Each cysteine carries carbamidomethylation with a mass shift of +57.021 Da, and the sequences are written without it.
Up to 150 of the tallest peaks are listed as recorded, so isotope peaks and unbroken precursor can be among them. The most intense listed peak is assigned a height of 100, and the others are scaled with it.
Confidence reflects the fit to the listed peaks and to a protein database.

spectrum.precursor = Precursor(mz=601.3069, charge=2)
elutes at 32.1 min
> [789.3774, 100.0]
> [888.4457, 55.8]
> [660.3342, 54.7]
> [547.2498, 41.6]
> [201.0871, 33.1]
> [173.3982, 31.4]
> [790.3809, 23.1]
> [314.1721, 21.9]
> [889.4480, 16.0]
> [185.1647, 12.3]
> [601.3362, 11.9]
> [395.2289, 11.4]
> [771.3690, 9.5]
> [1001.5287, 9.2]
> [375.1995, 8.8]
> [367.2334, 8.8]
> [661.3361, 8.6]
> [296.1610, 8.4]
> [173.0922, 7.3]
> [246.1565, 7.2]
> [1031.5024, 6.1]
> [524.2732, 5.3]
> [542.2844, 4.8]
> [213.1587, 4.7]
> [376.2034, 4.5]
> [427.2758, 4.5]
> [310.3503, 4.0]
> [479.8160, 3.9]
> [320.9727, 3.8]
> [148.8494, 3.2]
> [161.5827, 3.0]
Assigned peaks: 789.3774: y7 | 888.4457: y8 | 660.3342: y6 | 547.2498: y5 | 201.0871: b2 | 790.3809: y7 13C | 314.1721: b3 | 889.4480: y8 13C | 185.1647: internal-LV-CO | 395.2289: b4-H2O | 771.3690: y7-H2O | 1001.5287: y9 | 375.1995: y3 | 661.3361: y6 13C | 296.1610: b3-H2O | 173.0922: a2 | 246.1565: y2 | 524.2732: b5-H2O | 542.2844: b5 | 213.1587: internal-LV | 376.2034: y3 13C
Top candidate: Q[+0.9840]ALVELGDEAR - 0.99
PTMs: deamidation on Q1; Elemental formula: C50H84N14O20; Calculated mass: 1200.5986 Da; Matched intensity: 85%; Backbone bonds with an ion: 7 of 10; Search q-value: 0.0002; Observed mass: 1200.599 Da

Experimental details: The sample comes from Ferrimicrobium acidiphilum DSM 19497. Conditions of this sample: run type: fraction series; strain: DSM 19497; material: cells; fraction: basic reverse phase fraction 02. Digest: trypsin. Fragmentation was carried out by HCD, with Orbitrap Fusion as the instrument.